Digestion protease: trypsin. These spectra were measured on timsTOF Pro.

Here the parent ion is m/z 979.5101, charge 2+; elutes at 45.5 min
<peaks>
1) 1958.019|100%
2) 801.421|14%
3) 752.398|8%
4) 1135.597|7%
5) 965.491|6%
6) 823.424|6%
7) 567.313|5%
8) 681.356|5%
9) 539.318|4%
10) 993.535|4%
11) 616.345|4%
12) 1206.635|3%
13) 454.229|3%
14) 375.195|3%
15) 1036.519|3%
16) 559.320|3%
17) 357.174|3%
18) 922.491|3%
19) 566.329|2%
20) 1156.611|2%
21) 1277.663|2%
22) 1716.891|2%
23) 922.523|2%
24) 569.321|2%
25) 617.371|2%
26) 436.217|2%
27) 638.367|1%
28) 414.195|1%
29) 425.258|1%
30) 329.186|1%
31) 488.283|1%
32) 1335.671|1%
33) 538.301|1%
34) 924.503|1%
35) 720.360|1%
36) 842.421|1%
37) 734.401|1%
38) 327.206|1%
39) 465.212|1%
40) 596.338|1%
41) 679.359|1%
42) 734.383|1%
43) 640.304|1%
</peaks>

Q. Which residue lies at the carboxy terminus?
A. Arginine, symbol R.

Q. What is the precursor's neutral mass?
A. 1957.006 Da = 2 × (m/z − 1.00728).

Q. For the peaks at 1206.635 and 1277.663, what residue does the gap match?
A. Taking the difference yields 71.028, in agreement with alanine (A), residue mass 71.037.

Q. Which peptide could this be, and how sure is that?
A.
* IGADPLGGAAVAYWGAIAER	99%

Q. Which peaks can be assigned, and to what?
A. 375.195 y3; 488.283 y4; 559.320 y5; 616.345 y6; 965.491 y8; 1036.519 y9; 1135.597 y10; 1206.635 y11; 1277.663 y12; 801.421 y16++; 1716.891 y17; 357.174 b4; 454.229 b5; 567.313 b6; 681.356 b8; 752.398 b9; 823.424 b10; 922.491 b11; 993.535 b12; 1156.611 b13; 436.217 b5-H2O; 734.383 b9-H2O; 539.318 a6; 1958.019 precursor

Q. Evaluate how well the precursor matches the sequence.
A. The m/z calculates to 979.5102, so the error is -0.1 ppm.

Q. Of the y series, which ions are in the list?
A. y3, y4, y5, y6, y8, y9, y10, y11, y12, y16 and y17.

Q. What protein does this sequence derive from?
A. Phosphoglucomutase (CCNA_00083, A0A0H3C2P3), residues 228 to 247.